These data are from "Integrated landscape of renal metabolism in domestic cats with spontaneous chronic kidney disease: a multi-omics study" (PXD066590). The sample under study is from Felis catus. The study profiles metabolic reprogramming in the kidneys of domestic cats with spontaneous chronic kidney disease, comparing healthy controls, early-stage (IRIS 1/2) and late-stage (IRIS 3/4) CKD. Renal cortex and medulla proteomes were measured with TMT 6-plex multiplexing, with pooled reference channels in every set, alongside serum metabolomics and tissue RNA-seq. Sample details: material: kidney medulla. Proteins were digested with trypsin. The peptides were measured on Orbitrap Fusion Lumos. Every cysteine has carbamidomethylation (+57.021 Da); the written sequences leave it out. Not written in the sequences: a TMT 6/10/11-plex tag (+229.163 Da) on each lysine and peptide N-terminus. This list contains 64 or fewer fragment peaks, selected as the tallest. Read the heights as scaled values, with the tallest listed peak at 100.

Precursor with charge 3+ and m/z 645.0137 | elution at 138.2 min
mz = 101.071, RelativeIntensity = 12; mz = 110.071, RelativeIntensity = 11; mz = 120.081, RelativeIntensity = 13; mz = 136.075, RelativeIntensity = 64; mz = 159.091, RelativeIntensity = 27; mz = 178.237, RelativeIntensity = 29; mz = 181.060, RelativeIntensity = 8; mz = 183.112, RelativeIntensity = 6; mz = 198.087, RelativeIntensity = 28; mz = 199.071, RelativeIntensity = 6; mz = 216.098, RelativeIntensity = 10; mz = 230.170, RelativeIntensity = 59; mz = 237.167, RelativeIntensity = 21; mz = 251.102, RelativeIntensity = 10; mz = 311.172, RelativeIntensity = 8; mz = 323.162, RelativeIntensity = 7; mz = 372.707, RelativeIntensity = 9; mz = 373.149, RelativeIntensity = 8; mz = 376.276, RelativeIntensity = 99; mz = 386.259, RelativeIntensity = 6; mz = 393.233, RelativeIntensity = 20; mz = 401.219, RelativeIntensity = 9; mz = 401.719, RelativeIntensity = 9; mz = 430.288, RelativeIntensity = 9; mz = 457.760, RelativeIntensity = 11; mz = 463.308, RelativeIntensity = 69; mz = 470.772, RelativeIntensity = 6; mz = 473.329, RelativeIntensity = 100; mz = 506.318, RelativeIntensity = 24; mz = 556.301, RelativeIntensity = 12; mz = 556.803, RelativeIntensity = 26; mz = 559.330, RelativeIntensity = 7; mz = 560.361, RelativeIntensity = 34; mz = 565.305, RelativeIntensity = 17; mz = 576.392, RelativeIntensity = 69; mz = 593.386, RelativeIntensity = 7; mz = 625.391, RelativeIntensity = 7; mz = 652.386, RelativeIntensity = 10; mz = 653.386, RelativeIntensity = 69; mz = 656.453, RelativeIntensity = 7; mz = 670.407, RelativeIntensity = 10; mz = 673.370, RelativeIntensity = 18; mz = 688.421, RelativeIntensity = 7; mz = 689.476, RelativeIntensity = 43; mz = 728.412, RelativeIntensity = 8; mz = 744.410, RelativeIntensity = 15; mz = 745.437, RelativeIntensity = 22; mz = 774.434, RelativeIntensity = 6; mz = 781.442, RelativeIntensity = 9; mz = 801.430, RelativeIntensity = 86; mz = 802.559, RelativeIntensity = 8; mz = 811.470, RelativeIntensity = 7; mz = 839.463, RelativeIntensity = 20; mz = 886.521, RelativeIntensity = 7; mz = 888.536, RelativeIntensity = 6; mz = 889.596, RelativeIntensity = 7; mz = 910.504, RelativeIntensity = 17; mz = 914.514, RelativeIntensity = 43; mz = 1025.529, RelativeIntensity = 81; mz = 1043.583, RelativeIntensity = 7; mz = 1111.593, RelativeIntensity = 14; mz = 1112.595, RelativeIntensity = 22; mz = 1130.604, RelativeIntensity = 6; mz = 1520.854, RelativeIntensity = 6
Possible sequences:
1) YLFWADYGQSPK, confident, 99%
Elemental formula: C88[13C]8H135N17[15N]2O23
Monoisotopic mass: 1932.0187 Da
From protein: EGF-like domain-containing protein (LRP2, A0ABI8A380)
Location: 2204-2215
Species: Felis catus
Precursor neutral mass: 1932.019 Da
Ions assigned:
101.071,immonium Q
120.081,immonium F
136.075,immonium Y
159.091,immonium W
198.087,QS-H2O internal
216.098,QS internal
230.170,whole tag
237.167,y2++
373.149,WAD internal
376.276,y1+
393.233,b1+
473.329,y2+
506.318,b2+
560.361,y3+
625.391,a3+
653.386,b3+
670.407,y4-H2O+
688.421,y4+
728.412,y5-NH3+
745.437,y5+
811.470,a4+
839.463,b4+
910.504,b5+
1025.529,b6+
Probable second peptide in the scan: LSENAGIQSLLLSK, charge 3, m/z 644.39; its peaks: b2+ 430.288, y2+ 463.308, b3+ 559.330, y3+ 576.392, b4+ 673.370, y4+ 689.476, b5+ 744.410, b6+ 801.430, y5+ 802.559, y6+ 889.596, b7+ 914.514